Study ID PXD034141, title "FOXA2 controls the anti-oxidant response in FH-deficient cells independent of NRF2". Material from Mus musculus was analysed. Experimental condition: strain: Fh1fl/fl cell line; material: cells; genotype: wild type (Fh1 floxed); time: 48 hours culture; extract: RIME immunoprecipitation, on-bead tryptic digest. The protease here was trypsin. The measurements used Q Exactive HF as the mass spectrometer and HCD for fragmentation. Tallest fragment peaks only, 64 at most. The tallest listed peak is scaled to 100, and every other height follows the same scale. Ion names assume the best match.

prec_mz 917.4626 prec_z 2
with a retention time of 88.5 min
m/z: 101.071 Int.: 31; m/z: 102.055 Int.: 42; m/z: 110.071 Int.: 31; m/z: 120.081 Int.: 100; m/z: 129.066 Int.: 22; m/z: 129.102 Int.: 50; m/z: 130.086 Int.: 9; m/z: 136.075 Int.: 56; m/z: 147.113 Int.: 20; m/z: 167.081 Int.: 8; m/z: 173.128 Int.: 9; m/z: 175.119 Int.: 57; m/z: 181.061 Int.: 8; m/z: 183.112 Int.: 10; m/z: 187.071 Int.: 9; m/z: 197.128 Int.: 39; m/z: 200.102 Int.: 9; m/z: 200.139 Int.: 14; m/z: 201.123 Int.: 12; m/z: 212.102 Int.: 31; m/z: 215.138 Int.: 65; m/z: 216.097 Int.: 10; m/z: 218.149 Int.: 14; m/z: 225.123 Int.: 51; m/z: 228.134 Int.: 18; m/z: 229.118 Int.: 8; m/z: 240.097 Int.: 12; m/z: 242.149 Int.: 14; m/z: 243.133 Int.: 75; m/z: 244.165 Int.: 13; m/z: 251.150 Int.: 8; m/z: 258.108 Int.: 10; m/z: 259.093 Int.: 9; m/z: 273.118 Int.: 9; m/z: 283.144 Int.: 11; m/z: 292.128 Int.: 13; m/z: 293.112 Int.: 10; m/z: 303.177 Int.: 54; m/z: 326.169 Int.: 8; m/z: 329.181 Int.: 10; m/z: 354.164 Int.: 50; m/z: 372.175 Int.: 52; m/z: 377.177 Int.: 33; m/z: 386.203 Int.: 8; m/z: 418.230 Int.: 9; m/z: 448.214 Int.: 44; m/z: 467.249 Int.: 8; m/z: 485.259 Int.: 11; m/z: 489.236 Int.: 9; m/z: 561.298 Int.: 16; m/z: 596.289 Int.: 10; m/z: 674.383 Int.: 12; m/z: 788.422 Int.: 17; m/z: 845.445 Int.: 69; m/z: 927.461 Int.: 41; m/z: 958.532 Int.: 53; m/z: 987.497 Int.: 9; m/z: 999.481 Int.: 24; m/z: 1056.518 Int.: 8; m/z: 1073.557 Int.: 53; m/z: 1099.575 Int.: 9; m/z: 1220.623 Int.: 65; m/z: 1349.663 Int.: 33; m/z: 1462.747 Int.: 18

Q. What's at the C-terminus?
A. Residue: arginine (R).

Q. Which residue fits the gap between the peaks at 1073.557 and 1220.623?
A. Gap of 147.066 observed, consistent with residue mass 147.068 for phenylalanine (F).

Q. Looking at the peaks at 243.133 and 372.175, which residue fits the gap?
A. Difference 129.042, in line with glutamate (E) (residue mass 129.043).

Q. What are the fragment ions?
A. {"175.119": "y1", "377.177": "y3", "448.214": "y4", "561.298": "y5", "674.383": "y6", "788.422": "y7", "845.445": "y8", "958.532": "y9", "1073.557": "y10", "1220.623": "y11", "1349.663": "y12", "1462.747": "y13", "243.133": "b2", "372.175": "b3", "485.259": "b4", "273.118": "y2-NH3", "225.123": "b2-H2O", "354.164": "b3-H2O", "467.249": "b4-H2O", "596.289": "b5-H2O", "102.055": "a1", "215.138": "a2", "200.139": "internal-NL-CO", "201.123": "internal-DL-CO", "228.134": "internal-NL", "229.118": "internal-DL", "120.081": "imm F"}

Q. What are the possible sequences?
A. ELELEFDLGNLLASDR
P(correct): 0.99

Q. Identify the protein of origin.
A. Ribosome biogenesis regulatory protein homolog (Rrs1, Q9CYH6), residues 29 to 44.